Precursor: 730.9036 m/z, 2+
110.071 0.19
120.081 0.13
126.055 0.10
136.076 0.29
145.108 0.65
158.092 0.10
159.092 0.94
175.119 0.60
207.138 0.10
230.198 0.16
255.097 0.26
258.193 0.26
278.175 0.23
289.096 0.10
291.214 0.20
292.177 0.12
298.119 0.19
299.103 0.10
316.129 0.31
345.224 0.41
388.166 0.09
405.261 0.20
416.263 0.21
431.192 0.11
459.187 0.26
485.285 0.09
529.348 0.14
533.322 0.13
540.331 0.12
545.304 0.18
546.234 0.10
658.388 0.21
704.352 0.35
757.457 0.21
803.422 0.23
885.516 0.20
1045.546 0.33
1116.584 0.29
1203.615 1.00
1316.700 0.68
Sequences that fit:
1. (itraq4)-ISAC(cam)QVIAEAVR	confident, 99%
Elemental formula: C59[13C]3H109N18[15N]O19S | Calculated monoisotopic mass: 1459.7939 Da | Error: -0.8 ppm | Intensity explained: 53% | Backbone bonds with an ion: 9 of 11 | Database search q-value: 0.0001 | Protein match: T-complex protein 1 subunit eta (Cct7, P80313) | Observed mass: 1459.793 Da | Specificity: one end was not made by the enzyme
Annotation: 175.119 y1, 545.304 y5, 658.388 y6, 757.457 y7, 885.516 y8, 1045.546 y9, 1203.615 y11, 258.193 b1, 345.224 b2, 416.263 b3, 704.352 b5, 803.422 b6, 1116.584 b9, 158.092 y1-NH3, 230.198 a1, 289.096 int C(cam)Q, 388.166 int C(cam)QV, 145.108 cleaved tag

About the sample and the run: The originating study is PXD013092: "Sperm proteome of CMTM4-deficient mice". The sample derives from Mus musculus. The sample: material: sperm; itraq mix: Cmtm4 knockout and wild type. The protease here was trypsin. Note that the instrument was Q Exactive.